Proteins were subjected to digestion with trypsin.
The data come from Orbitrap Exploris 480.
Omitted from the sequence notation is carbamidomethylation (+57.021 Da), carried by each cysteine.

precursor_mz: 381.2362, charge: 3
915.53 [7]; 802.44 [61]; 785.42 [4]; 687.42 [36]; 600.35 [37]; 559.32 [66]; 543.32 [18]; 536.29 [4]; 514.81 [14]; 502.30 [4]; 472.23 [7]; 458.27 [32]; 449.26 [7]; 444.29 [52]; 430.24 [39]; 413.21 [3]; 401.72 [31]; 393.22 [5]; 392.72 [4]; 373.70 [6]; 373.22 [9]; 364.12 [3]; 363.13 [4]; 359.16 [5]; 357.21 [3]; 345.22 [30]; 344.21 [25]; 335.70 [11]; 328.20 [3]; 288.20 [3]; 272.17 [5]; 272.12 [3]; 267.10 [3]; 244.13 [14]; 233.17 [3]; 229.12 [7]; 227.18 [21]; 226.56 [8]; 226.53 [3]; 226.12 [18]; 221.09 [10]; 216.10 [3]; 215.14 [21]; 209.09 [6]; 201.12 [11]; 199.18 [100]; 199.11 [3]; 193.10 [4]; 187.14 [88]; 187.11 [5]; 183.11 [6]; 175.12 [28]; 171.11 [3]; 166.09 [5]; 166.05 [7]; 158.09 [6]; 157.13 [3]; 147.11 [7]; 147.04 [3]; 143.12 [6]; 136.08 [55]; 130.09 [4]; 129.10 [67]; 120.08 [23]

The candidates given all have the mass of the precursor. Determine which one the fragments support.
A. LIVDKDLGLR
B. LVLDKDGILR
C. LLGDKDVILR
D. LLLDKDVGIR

Answer: D
Totals of matched b and y ions: 7 for A, 3 for B, 6 for C and 13 for D.

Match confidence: 0.99
Labelled peaks: 175.12: y1 | 288.20: y2 | 345.22: y3 | 444.29: y4 | 559.32: y5 | 687.42: y6 | 344.21: y6++ | 802.44: y7 | 401.72: y7++ | 915.53: y8 | 458.27: y8++ | 514.81: y9++ | 227.18: b2 | 158.09: y1-NH3 | 328.20: y3-NH3 | 335.70: y6-NH3++ | 392.72: y7-H2O++ | 393.22: y7-NH3++ | 449.26: y8-H2O++ | 199.18: a2 | 143.12: int(GI-CO) | 171.11: int(GI) | 201.12: int(LD-CO) | 229.12: int(LD) | 244.13: int(DK) | 272.12: int(DVG) | 357.21: int(LDK) | 359.16: int(DKD)